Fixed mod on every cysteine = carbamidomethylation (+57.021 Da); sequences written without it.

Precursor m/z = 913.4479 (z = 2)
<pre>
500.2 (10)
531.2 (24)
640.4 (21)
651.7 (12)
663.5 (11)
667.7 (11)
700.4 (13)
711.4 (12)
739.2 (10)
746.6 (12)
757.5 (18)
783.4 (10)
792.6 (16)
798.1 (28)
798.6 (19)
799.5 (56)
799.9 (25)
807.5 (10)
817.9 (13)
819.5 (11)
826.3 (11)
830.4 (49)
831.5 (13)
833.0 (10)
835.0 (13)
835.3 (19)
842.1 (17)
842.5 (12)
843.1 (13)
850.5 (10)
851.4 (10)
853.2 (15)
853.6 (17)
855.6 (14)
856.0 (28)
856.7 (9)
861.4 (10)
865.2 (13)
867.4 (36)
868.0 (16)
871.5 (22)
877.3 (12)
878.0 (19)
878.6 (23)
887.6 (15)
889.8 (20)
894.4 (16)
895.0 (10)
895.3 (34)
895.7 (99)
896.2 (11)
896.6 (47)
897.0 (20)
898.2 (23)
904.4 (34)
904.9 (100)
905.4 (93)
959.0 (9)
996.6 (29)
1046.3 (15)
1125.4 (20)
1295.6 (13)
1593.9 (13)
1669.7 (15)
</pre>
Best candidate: RMNEVAEESKQVSYR (very high)
Mods: none; Theoretical neutral mass: 1824.8788 Da; Precursor mass error: +1.3 ppm; Cleavages seen: 6 of 14; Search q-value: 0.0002; Measured neutral mass: 1824.881 Da; Order not shown by the fragments: M2-E4, V5-A6, K10-R15
Labelled peaks:
b4 531.2
b14^2 or y14-H2O^2 826.3
b7 830.4
b7 13C 831.5
y7 867.4
prec-H2O^2 904.9
prec-NH3^2 905.4
y8 996.6
b9 1046.3
y9 1125.4
y11 1295.6
y14 1669.7

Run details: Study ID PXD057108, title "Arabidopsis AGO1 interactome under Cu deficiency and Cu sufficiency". The material is from Arabidopsis thaliana. Sample conditions: strain: Col-0; material: seedlings; time: 12 days growth; extract: Strep-Tactin affinity purification of TST-AGO1 complexes. Digestion protease: trypsin. Fragmentation by CID; spectra measured on Orbitrap Fusion. Expect fragment mass errors of up to 0.5 m/z.